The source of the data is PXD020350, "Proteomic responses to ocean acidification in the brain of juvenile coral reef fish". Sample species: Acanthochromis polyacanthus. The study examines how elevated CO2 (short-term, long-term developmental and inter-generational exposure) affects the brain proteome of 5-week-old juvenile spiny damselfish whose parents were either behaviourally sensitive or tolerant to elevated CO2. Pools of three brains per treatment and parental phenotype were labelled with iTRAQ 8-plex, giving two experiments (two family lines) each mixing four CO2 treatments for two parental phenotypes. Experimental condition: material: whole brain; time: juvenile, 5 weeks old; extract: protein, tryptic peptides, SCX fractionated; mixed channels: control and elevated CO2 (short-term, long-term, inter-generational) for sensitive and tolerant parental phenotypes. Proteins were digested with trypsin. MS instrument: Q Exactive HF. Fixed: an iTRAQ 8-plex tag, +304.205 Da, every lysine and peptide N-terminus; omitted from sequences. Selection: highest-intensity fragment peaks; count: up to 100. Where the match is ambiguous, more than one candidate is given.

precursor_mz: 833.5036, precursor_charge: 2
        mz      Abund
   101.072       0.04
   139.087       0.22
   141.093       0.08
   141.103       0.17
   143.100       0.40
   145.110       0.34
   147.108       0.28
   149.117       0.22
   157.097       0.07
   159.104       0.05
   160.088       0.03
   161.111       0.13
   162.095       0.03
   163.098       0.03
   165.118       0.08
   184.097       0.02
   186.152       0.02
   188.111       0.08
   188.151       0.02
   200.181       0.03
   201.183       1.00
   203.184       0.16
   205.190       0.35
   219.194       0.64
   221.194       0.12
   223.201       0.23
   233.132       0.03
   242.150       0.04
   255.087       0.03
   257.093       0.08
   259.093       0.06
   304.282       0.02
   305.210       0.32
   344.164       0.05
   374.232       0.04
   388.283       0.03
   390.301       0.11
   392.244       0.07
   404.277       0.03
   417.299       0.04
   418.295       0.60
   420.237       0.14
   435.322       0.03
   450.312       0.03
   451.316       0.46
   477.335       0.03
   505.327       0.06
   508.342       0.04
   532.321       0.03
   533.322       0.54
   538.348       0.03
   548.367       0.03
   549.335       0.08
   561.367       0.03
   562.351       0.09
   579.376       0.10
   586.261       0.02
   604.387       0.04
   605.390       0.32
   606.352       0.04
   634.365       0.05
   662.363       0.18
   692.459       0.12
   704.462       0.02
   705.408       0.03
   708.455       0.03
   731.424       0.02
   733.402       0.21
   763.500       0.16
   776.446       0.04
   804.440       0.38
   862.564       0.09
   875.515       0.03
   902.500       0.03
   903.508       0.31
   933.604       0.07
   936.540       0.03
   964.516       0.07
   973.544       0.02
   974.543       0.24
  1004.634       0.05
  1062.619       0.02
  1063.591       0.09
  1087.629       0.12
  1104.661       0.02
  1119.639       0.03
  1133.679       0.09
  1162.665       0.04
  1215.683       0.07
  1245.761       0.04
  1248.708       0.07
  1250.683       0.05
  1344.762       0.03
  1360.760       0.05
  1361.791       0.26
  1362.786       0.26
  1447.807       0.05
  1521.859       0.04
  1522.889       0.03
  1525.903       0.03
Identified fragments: 451.316 is y1 +K; 579.376 is y2 +Q; 692.459 is y3 +L; 763.500 is y4 +A; 862.564 is y5 +V; 933.604 is y6 +A; 1004.634 is y7 +A; 1133.679 is y8 +E; 1248.708 is y9 +D; 418.295 is b1 +L; 533.322 is b2 +D; 662.363 is b3 +E; 733.402 is b4 +A; 804.440 is b5 +A; 903.508 is b6 +V; 974.543 is b7 +A; 1087.629 is b8 +L; 1215.683 is b9 +Q; 561.367 is y2-H2O; 562.351 is y2-NH3; 390.301 is a1; 505.327 is a2; 634.365 is a3; 705.408 is a4; 776.446 is a5; 875.515 is a6; 242.150 is AAV internal; 101.072 is imm(Q); 305.210 is whole tag
Proposed peptides:
1. LDEAAVALQK (confidence 99%)
Theoretical neutral mass: 1664.9922 Da; Precursor error: +0.2 ppm; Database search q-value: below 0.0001; From protein: Gamma-soluble NSF attachment protein (A0A3Q1GNK1); Position in protein: 164-173; Taxon: Acanthochromis polyacanthus; Observed mass: 1664.993 Da
Likely co-fragmented peptide: IMGPNFVPGK, 2+, precursor 834.49. Ions: 508.342 is y2; 549.335 is b2; 605.390 is y3; 704.462 is y4; 964.516 is b6; 1062.619 is y7; 1063.591 is b7; 1119.639 is y8; 1250.683 is y9